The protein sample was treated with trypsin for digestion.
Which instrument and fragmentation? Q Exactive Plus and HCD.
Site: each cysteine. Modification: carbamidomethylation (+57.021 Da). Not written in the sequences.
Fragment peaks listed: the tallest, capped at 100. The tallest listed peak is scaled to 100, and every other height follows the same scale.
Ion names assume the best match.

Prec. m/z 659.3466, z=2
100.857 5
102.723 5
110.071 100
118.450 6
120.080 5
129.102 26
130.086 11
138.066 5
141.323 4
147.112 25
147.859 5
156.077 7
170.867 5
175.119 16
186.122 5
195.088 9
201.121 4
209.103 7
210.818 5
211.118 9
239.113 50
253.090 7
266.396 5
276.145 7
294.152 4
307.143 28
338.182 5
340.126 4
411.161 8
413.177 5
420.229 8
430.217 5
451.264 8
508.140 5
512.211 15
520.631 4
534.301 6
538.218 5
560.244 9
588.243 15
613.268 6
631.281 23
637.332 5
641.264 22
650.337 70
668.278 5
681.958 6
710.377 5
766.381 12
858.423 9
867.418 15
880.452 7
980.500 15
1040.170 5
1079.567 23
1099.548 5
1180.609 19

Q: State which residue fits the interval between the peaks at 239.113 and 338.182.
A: The gap amounts to 99.069; the matching residue is valine (V) at residue mass 99.068.

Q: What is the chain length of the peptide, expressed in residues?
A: 12 residues.

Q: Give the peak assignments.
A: 147.112 y1 +K | 307.143 y2 +C | 420.229 y3 +L | 766.381 y7 | 867.418 y8 +T | 980.500 y9 +L | 1079.567 y10 +V | 1180.609 y11 +T | 239.113 b2 +HT | 338.182 b3 +V | 451.264 b4 +L | 710.377 b7 +TGT | 129.102 y1-H2O | 130.086 y1-NH3 | 534.301 b5-H2O | 880.452 b9-H2O | 211.118 a2 | 650.337 precursor-H2O++ | 201.121 int(TV) | 110.071 imm(H)

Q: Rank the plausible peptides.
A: HTVLTGTSTLCK [confident]

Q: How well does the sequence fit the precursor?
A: Theory gives m/z 659.3452; the error is then +2.1 ppm.

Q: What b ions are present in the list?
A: b2, b3, b4 and b7.

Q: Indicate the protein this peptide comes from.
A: D-ribulose kinase (Mp_5g23840, A0AAF6BLL5), residues 201 to 212; it is shared, with other genes numbering 1.

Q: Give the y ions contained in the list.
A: y1, y2, y3, y7, y8, y9, y10 and y11.